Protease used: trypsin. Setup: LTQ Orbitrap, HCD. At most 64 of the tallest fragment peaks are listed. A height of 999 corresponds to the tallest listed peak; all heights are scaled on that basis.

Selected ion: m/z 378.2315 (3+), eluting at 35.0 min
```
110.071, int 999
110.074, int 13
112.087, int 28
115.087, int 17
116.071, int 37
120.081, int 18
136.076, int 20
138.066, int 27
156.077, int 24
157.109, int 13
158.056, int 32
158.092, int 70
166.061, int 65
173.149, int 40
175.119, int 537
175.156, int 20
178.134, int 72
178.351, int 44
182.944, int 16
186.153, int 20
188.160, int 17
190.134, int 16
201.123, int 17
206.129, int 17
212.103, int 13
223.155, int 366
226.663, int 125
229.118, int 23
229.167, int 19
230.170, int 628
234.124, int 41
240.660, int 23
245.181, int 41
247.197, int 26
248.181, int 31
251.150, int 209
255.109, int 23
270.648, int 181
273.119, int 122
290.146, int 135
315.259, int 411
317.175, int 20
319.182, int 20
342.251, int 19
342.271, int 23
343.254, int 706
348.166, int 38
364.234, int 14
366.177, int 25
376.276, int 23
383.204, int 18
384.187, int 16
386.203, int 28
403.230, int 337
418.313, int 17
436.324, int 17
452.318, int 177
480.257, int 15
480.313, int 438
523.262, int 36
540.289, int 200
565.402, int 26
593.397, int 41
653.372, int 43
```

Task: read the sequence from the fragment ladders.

For the precursor at m/z 378.2315 in charge state 3+, the neutral mass is 1131.673 Da.

Starting from water plus a proton (19.018), the y series reads from the C-terminus:
y1 175.119: +156.101 = R
y2 290.146: +115.027 = D
y3 403.230: +113.084 = L/I
y4 540.289: +137.059 = H
y5 653.372: +113.083 = L/I
Remainder from the last y ion to MH+: 479.31 = a gap that could be H + L/I, after taking off the terminal +229.16

Reading from the N-terminal end, the b series starts at a proton (1.007):
b1 343.254: +342.247 = L/I with the terminal +229.16
b2 480.313: +137.059 = H
b3 593.397: +113.084 = L/I

The matched peptide is (tmt)-IHIHIDR, calculated mass 1131.672 Da. The steps do not tell L from I, so the letters chosen there are not shown by the ladders.

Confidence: 0.99
Interpreted peaks:
| m/z | ion |
|---|---|
| 175.119 | y(1) |
| 290.146 | y(2) |
| 403.230 | y(3) |
| 540.289 | y(4) |
| 270.648 | y(4)++ |
| 653.372 | y(5) |
| 343.254 | b(1) |
| 480.313 | b(2) |
| 240.660 | b(2)++ |
| 593.397 | b(3) |
| 157.109 | y(1)-H2O |
| 158.092 | y(1)-NH3 |
| 273.119 | y(2)-NH3 |
| 386.203 | y(3)-NH3 |
| 523.262 | y(4)-NH3 |
| 315.259 | a(1) |
| 452.318 | a(2) |
| 565.402 | a(3) |
| 201.123 | int. ID-CO |
| 223.155 | int. HI-CO |
| 229.118 | int. ID |
| 251.150 | int. HI |
| 364.234 | int. IHI |
| 366.177 | int. HID |
| 110.071 | imm H |
| 112.087 | imm R-NH3 |
| 230.170 | whole tag |